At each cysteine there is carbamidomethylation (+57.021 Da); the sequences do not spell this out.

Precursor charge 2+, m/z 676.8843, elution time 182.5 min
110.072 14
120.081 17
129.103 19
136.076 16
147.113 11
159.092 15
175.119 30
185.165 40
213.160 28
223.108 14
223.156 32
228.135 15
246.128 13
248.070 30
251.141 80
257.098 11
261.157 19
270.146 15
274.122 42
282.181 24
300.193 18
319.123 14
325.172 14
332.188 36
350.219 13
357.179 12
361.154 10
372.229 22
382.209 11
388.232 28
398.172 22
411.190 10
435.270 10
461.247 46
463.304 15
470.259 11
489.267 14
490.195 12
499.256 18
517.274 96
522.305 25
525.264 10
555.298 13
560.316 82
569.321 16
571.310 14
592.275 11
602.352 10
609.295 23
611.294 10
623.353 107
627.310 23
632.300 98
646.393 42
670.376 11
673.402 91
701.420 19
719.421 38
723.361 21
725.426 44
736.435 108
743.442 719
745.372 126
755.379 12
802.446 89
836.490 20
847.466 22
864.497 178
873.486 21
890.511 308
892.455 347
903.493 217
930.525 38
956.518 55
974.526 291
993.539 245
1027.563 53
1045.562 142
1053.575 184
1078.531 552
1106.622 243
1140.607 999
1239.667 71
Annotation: y1+ +R (175.119), y6+ (646.393), y7+ +P (743.442), y7++ (372.229), y8+ +F (890.511), y9+ +Y (1053.575), y10+ +S (1140.607), y11+ +V (1239.667), b2+ +IV (213.160), b3+ +S (300.193), y7-H2O+ (725.426), y8-NH3+ (873.486), b3-H2O+ (282.181), a2+ (185.165), internal-SYF (398.172), imm(F) (120.081), imm(Y) (136.076)
Ranking:
1. IVSYFPSASLLR	secure, 99%
Modifications: none; Precursor error: +3.0 ppm; Matched intensity: 39%; Bonds covered: 7 of 11; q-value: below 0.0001; Protein's organism: Toxoplasma gondii; Precursor neutral mass: 1351.754 Da; Stretches of unproven order: S7-L11
Probably co-isolated: LNEAAAGLNQAATELVQASR/3 at m/z 676.36, with b2+ (228.135), b3+ (357.179), y4+ (461.247), b5+ (499.256), y5+ (560.316), b7+ (627.310), y6+ (673.402), y7+ (802.446), y8+ (903.493), y9+ (974.526), y10+ (1045.562)

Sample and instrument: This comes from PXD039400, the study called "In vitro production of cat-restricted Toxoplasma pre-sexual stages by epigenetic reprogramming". The study covers Homo sapiens and Toxoplasma gondii RH. Sample details: strain: RH AP2XII-1 mAID / AP2XI-2 mAID; material: infected human foreskin fibroblast cells; genotype: AP2XII-1 and AP2XI-2 conditional double knockdown (auxin-inducible degron); treatment: indole-3-acetic acid (AP2 depletion); time: 48 h; medium: DMEM with 10% fetal bovine serum. Enzyme: trypsin. Measured on Q Exactive HF.